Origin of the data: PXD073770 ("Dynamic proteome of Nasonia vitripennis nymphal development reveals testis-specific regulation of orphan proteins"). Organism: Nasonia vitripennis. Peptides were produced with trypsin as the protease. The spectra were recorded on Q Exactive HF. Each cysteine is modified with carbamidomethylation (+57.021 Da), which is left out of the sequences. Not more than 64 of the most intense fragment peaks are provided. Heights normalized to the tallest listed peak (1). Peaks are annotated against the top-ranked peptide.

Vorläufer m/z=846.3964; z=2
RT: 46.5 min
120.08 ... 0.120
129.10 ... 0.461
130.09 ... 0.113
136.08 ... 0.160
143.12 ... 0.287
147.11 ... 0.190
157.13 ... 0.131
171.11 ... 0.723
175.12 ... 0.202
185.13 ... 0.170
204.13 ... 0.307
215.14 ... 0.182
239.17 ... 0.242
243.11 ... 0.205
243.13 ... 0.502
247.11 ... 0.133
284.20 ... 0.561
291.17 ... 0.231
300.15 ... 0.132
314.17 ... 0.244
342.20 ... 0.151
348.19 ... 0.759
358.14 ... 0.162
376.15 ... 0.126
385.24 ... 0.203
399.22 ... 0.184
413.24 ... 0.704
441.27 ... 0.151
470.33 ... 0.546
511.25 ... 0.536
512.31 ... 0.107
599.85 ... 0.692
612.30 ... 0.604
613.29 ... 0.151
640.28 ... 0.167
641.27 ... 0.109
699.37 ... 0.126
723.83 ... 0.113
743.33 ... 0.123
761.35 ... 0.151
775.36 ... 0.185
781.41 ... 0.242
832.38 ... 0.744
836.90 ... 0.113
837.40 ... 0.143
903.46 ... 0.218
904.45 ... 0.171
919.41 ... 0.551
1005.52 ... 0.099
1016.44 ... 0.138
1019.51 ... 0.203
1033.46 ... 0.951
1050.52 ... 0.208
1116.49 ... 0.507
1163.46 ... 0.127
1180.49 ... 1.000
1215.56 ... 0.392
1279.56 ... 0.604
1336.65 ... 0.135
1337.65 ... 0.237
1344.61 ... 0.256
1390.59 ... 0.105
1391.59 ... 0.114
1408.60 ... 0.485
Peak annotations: 129.10 [y1-H2O], 130.09 [y1-NH3], 136.08 [immonium Y], 143.12 [a2], 147.11 [y1], 157.13 [AI-CO internal], 171.11 [b2], 185.13 [AI internal], 204.13 [y2], 215.14 [IE-CO internal], 243.13 [IE internal], 247.11 [VM[Oxidation] internal], 284.20 [b3], 291.17 [y3], 314.17 [AIE internal], 342.20 [IEV internal], 348.19 [y4], 358.14 [EVM[Oxidation]-H2O internal], 376.15 [EVM[Oxidation] internal], 385.24 [a4], 413.24 [b4], 511.25 [y5], 512.31 [b5], 612.30 [y6], 640.28 [y12 2+], 775.36 [y7], 832.38 [y8], 919.41 [y9], 1016.44 [y10-NH3], 1033.46 [y10], 1116.49 [y11-CH4SO], 1163.46 [y11-NH3], 1180.49 [y11], 1215.56 [y12-CH4SO], 1279.56 [y12], 1344.61 [b12], 1390.59 [y13-H2O], 1391.59 [y13-H2O isotope], 1408.60 [y13]
Potential peptides: {"VAIEVM[Oxidation]NSGYTYGSGK": 0.90}
Mods: oxidation on M6 | Error: -5.3 ppm | Matched intensity: 74% | Bonds covered: 14 of 15 | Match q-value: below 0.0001